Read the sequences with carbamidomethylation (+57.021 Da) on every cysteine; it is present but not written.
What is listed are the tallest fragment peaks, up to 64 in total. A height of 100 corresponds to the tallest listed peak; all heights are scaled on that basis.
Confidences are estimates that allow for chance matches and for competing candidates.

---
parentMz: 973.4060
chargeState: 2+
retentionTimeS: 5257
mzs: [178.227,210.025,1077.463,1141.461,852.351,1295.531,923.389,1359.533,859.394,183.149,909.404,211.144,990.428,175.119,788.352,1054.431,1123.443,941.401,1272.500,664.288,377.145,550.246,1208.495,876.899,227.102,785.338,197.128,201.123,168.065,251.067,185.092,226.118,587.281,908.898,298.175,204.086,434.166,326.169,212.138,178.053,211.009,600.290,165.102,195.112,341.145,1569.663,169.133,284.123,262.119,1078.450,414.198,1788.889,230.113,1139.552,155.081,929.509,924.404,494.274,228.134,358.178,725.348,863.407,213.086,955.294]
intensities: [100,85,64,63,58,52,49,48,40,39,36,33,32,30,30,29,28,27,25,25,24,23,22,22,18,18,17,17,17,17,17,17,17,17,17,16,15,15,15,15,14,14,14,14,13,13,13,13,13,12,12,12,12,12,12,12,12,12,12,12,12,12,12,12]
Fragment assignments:
y1: 175.119
b2: 262.119
int. PLS: 298.175
int. DPL: 326.169
b3: 377.145
y4: 550.246
b5: 587.281
y5-CH4SO: 600.290
y5: 664.288
y14++: 785.338
y7-CH4SO: 788.352
y7: 852.351
y8-CH4SO: 859.394
y8: 923.389
y9-CH4SO: 990.428
y9: 1054.431
y10-CH4SO: 1077.463
y10-H2O: 1123.443
y10: 1141.461
y11-CH4SO: 1208.495
y11: 1272.500
y12-CH4SO: 1295.531
y12: 1359.533
y14: 1569.663
Top candidate: FNDPLSMSMAGMNPM[+15.9949]MR (0.50) / FNDPLSMSMAGMNPMM[+15.9949]R (0.50)
The peaks do not settle the modification site.

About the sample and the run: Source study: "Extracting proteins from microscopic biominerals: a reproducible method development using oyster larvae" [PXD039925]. Sample species: Magallana hongkongensis. The sample was digested using trypsin. These are HCD spectra acquired on Orbitrap Fusion Lumos.